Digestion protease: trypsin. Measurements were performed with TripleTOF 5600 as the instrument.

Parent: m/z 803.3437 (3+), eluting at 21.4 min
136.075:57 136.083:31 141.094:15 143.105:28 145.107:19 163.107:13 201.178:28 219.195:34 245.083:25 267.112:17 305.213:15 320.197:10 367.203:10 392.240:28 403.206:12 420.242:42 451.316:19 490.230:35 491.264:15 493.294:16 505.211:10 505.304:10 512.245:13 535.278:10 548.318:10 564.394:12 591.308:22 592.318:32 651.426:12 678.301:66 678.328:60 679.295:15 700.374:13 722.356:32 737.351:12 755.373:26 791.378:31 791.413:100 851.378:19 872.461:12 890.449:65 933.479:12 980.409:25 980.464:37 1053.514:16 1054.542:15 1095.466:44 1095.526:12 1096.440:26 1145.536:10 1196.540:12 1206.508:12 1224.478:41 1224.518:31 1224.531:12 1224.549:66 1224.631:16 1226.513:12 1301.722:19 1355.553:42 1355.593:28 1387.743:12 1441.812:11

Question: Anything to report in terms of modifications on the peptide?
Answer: Yes, this peptide has an iTRAQ 8-plex tag on the N-terminus.

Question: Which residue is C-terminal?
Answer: Arginine (R)

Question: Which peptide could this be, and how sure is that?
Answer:
- [+304.2054]-STNDEEDEMYVLSTSNNR (confidence 99%)

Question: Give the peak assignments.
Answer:
* 791.413 = y7
* 678.328 = y6
* 136.075 = imm. Y
* 1095.466 = b7
* 1355.553 = b9
* 980.464 = b6
* 490.230 = y4
* 722.356 = b4
* 1224.518 = b8
* 392.240 = b1
* 1053.514 = y9
* 493.294 = b2
* 305.213 = tag ion
* 872.461 = y8-H2O
* 1206.508 = b8-H2O
* 403.206 = y3

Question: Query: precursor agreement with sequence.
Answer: The m/z should be 803.3657 in theory, so the error is -27.4 ppm.

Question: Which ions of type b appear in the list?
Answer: b1, b2, b4, b6, b7, b8 and b9.

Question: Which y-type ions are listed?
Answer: y3, y4, y6, y7 and y9.